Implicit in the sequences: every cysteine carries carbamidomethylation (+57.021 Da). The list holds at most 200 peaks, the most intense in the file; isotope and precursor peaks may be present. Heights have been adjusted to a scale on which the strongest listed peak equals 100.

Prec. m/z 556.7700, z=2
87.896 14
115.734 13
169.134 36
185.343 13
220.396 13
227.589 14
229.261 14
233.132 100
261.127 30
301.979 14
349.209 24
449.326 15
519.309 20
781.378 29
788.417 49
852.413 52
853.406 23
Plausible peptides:
1. M(+15.99)LADM(+15.99)GITTK	very likely, 90%
Modified residues: oxidation on M1 and oxidation on M5
Molecular formula: C45H81N11O17S2
Mass error: +0.1 ppm
Share of listed intensity explained: 64%
Observed mass: 1111.525 Da
Ion assignments: 349.209 = y3, 519.309 = y5, 781.378 = y7, 852.413 = y8, 261.127 = b2, 788.417 = y8-CH4SO, 233.132 = a2

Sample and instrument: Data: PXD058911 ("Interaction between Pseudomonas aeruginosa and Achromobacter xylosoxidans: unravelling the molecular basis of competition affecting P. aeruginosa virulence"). Organisms in this study: Pseudomonas aeruginosa and Achromobacter xylosoxidans. The study examines how interaction with Achromobacter xylosoxidans reduces the virulence of Pseudomonas aeruginosa, using label-free proteomics. The proteins had been digested by trypsin. Acquired on Q Exactive HF.